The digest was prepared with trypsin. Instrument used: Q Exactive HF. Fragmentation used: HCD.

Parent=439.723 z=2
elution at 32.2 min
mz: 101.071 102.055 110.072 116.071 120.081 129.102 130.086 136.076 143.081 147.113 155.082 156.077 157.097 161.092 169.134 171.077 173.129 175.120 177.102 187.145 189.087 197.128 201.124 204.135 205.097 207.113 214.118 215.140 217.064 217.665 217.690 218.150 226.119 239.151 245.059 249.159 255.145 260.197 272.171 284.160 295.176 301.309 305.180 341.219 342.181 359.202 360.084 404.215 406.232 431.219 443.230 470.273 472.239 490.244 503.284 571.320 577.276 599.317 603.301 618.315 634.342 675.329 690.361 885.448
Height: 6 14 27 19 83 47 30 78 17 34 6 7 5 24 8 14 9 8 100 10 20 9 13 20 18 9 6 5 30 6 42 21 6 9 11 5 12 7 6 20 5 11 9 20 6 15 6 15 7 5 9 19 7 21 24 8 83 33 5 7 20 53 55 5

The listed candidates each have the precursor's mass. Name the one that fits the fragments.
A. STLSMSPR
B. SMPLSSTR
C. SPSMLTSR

It is A, STLSMSPR.

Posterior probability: 99%
What each peak is: 161.09 = a2+ | 171.08 = b2-H2O+ | 175.12 = y1+ | 189.09 = b2+ | 255.15 = y2-NH3+ | 272.17 = y2+ | 284.16 = b3-H2O+ | 342.18 = y3-NH3+ | 359.20 = y3+ | 490.24 = y4+ | 577.28 = y5+ | 690.36 = y6+